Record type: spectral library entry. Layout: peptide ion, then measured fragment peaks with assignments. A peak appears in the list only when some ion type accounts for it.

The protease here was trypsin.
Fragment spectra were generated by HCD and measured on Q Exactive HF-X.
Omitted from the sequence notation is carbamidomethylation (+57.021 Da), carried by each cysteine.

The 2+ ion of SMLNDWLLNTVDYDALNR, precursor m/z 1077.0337
159.094, int 0.15 imm(W); 175.122, int 0.12 y1+
191.087, int 0.11 a2+; 199.183, int 0.11 int. LL-CO
219.082, int 0.25 b2+; 227.179, int 0.12 int. LL
228.137, int 0.13 int. LN; 289.165, int 0.14 y2+
332.168, int 0.11 b3+; 343.168, int 0.23 int. LND
416.160, int 0.16 int. NDW; 446.211, int 0.08 b4+
473.292, int 0.34 y4+; 529.246, int 0.10 int. LNDW
543.229, int 0.11 b5-H2O+; 544.210, int 0.08 b5-NH3+
561.240, int 0.25 b5+; 588.321, int 0.09 y5+
729.311, int 0.12 b6-H2O+; 730.295, int 0.10 b6-NH3+
747.326, int 0.19 b6+; 751.389, int 0.36 y6+
860.405, int 0.11 b7+; 866.410, int 0.35 y7+
956.462, int 0.09 b8-NH3+; 965.479, int 0.31 y8+
1066.531, int 0.40 y9+; 1163.557, int 0.22 y10-NH3+
1180.576, int 0.84 y10+; 1276.635, int 0.17 y11-NH3+
1293.659, int 1.00 y11+; 1406.748, int 0.56 y12+
1592.807, int 0.18 y13+
Confidence: 99%

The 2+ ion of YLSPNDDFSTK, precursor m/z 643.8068
120.083, int 0.04 imm(F); 129.104, int 0.21 y1-H2O+
130.088, int 0.10 y1-NH3+; 136.078, int 0.78 imm(Y)
147.115, int 0.22 y1+; 157.099, int 0.06 int. SP-CO
171.078, int 0.05 int. ST-H2O; 185.095, int 0.07 int. SP
189.089, int 0.07 int. ST; 201.126, int 0.08 int. LS
249.163, int 1.00 a2+; 277.158, int 0.50 b2+
327.134, int 0.04 int. PND; 335.198, int 0.06 y3+
364.191, int 0.13 b3+; 442.164, int 0.04 int. PNDD
453.702, int 0.04 y8-NH3++; 462.215, int 0.38 y8++
482.268, int 0.11 y4+; 496.726, int 0.12 y9-H2O++
505.732, int 0.24 y9++; 597.294, int 0.08 y5+
712.325, int 0.08 y6+; 826.368, int 0.14 y7+
923.422, int 0.48 y8+; 992.442, int 0.04 y9-H2O+
1010.455, int 0.66 y9+; 1123.540, int 0.05 y10+
Confidence: 99%